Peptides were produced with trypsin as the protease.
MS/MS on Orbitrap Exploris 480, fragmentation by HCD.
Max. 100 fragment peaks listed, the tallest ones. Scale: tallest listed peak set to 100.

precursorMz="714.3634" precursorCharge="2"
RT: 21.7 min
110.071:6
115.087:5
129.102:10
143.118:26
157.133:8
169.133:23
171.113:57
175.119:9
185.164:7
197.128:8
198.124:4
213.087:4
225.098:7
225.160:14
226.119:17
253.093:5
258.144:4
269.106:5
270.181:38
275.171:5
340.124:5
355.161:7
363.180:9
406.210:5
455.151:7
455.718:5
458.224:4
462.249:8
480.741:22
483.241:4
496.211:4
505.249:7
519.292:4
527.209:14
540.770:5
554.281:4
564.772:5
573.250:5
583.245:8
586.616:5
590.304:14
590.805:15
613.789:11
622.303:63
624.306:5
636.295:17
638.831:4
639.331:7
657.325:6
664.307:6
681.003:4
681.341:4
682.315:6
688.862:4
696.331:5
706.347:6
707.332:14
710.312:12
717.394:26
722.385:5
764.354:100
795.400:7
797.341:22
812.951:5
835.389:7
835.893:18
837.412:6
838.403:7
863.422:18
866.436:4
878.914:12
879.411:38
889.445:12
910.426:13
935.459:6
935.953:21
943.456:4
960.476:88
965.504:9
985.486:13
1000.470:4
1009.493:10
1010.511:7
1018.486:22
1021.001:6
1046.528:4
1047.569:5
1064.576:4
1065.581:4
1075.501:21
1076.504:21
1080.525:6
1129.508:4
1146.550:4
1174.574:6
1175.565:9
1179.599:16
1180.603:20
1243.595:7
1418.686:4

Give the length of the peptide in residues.
Length: 13 residues.

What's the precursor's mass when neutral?
1426.712 Da, which is the difference m/z − 1.00728 multiplied by 2.

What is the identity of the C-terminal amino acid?
K, lysine.

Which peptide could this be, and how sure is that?
ALPQEGDPTLMQK (very strong)

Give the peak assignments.
275.171 y2, 406.210 y3, 519.292 y4, 717.394 y6, 889.445 y8, 1018.486 y9, 1146.550 y10, 1243.595 y11, 622.303 y11(2+), 129.102 y1-H2O, 258.144 y2-NH3, 1000.470 y9-H2O, 1129.508 y10-NH3, 564.772 y10-H2O(2+), 613.789 y11-NH3(2+), 157.133 a2

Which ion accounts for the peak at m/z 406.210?
Ion: y3. m/z: 406.210. Corresponds to the last 3 residues (MQK), charge 1+.

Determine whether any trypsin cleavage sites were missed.
Missed cleavages: none.

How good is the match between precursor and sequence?
Error -0.3 ppm vs. calculated m/z 714.3636.